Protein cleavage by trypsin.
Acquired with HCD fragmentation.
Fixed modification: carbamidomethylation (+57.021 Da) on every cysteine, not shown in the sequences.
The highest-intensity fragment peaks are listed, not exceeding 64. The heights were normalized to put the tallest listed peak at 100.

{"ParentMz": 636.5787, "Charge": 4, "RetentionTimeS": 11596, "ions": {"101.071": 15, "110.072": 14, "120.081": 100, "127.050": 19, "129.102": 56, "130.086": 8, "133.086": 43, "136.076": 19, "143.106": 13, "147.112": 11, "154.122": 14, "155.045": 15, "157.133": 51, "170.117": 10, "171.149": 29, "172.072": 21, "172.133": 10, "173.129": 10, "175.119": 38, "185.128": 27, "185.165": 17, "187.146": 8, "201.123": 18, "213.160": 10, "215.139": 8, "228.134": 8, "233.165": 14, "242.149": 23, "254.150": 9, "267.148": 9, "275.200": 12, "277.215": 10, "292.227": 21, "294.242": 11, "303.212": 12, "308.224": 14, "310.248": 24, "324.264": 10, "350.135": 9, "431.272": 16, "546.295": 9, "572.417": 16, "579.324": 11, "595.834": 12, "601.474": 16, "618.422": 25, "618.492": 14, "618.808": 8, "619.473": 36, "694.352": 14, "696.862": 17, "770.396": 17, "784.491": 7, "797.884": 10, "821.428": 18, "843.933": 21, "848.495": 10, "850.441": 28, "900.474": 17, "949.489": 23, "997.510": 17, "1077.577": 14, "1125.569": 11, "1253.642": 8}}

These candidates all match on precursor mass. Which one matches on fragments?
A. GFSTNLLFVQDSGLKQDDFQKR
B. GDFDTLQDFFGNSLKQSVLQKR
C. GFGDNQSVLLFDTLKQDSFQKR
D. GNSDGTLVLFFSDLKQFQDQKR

Choice D, GNSDGTLVLFFSDLKQFQDQKR. The b and y ions that match come to 3 for A, 3 for B, 3 for C and 13 for D.

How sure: near certain, 99%
Peak assignments: {"101.071": "imm(Q)", "120.081": "imm(F)", "155.045": "b2-NH3", "172.072": "b2", "175.119": "y1", "303.212": "y2", "350.135": "internal-FSD", "431.272": "y3", "546.295": "y4", "595.834": "y9²⁺", "696.862": "y11²⁺", "770.396": "y12²⁺", "821.428": "y6", "843.933": "y13²⁺", "900.474": "y14²⁺", "949.489": "y7", "1077.577": "y8"}